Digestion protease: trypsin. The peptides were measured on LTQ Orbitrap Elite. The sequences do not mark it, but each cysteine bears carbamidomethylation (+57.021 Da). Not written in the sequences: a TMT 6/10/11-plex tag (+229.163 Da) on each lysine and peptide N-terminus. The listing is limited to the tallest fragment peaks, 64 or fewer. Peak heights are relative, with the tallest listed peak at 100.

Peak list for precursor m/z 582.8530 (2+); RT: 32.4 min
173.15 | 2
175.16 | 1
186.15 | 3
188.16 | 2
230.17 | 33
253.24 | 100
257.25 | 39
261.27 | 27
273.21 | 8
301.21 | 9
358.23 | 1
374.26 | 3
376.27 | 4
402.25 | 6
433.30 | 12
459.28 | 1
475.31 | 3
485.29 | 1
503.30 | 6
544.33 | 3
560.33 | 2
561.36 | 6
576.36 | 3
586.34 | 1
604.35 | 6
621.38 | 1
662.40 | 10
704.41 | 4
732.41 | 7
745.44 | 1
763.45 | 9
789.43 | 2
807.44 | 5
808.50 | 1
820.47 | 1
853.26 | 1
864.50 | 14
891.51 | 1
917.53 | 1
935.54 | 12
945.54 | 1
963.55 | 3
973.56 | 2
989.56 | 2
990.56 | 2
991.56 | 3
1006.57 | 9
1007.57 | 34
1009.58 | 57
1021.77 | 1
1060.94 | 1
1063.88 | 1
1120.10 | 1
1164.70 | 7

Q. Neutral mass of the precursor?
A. 1163.691 Da, found by subtracting 1.00728 from the m/z and multiplying the difference by 2.

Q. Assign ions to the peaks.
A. 376.27 y1 +K | 433.30 y2 +G | 561.36 y3 +Q | 662.40 y4 +T | 763.45 y5 +T | 864.50 y6 +T | 301.21 b1 +A | 402.25 b2 +T | 503.30 b3 +T | 604.35 b4 +T | 732.41 b5 +Q | 789.43 b6 +G | 544.33 y3-17 | 745.44 y5-18 | 485.29 b3-18 | 586.34 b4-18 | 273.21 a1 | 374.26 a2 | 475.31 a3 | 576.36 a4 | 704.41 a5 | 1164.70 p | 230.17 cleaved tag

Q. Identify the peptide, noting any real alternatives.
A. ATTTQGK
Assignment confidence: 0.99

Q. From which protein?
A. Metalloendopeptidase (MGAL_10B021822, A0A8B6HP21), residues 800 to 806 (shared; other genes: 1).

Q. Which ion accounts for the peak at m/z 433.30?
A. The ion y2 accounts for m/z 433.30: the last 2 residues (GK), charge 1+.